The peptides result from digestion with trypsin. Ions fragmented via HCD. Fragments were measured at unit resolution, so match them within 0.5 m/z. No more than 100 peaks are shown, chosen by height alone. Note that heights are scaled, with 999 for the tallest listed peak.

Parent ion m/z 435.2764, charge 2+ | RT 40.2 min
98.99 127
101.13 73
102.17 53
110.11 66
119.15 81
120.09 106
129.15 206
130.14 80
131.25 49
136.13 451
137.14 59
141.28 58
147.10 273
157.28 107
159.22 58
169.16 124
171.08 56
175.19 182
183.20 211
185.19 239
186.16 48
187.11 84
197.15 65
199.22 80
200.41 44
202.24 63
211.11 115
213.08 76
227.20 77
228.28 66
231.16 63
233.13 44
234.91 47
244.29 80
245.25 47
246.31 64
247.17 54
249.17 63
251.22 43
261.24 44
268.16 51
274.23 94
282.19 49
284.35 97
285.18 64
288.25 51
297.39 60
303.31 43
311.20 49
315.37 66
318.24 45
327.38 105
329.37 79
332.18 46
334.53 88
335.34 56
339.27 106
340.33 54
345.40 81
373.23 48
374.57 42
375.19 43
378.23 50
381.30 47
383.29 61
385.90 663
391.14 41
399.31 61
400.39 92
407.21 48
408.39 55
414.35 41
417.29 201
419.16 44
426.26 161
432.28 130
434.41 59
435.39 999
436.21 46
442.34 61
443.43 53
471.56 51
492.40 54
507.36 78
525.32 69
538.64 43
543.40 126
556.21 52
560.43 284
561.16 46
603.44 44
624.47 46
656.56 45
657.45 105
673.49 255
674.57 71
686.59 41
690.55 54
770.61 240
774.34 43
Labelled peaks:
147.10,y1
246.31,y2
345.40,y3
432.28,y4
560.43,y5
673.49,y6
770.61,y7
385.90,y7(2+)
197.15,b2
525.32,b5
624.47,b6
129.15,y1-18
327.38,y3-18
414.35,y4-18
507.36,b5-18
169.16,a2
282.19,a3
426.26,precursor-18(2+)
674.57,y6 M+1
Plausible peptides:
#1 VPLQSVVK, very high, 99%
Modified residues: none
Elemental formula: C40H72N10O11
Calculated monoisotopic mass: 868.5382 Da
Error: +0.1 ppm
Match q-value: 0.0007
Species: Deinococcus radiodurans
Observed mass: 868.538 Da
Order not fixed by the main ion series: none